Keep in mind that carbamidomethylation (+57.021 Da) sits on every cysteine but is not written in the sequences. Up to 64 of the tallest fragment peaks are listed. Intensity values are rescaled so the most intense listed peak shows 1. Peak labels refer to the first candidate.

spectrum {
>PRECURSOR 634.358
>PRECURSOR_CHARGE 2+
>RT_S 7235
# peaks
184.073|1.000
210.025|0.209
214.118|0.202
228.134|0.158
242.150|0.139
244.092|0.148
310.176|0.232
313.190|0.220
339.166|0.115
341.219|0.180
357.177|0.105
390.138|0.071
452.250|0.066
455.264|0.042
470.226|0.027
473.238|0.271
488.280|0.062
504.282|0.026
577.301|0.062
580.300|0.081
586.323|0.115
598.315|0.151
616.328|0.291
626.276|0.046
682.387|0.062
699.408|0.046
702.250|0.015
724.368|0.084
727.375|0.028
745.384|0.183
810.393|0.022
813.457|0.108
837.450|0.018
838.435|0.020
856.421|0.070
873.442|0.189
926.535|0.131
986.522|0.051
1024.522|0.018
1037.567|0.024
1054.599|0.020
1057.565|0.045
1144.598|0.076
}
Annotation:
  310.18 y2
  473.24 y3
  586.32 y4
  699.41 y5
  813.46 y6
  926.54 y7
  1054.60 y8
  214.12 b2
  455.26 b4
  682.39 b6
  1037.57 y8-NH3
  341.22 int LNL
  504.28 int NLIY
Match: (+43.01)-GLQLNLIYYK - 0.85
Explained intensity: 28%
Backbone bonds with an ion: 7 of 9
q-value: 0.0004
Organism: Salmo salar
Precursor neutral mass: 1266.701 Da
Residues whose order the peaks leave open: G1-L2, Y9-K10

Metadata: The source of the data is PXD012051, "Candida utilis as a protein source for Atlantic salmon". The material is from Salmo salar. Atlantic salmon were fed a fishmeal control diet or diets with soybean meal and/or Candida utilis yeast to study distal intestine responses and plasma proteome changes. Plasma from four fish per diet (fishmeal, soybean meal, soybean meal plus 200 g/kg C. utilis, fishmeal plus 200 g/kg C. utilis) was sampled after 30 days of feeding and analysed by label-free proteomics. The sample: material: blood plasma. Proteins were digested with trypsin. The experiment used Q Exactive as its mass spectrometer.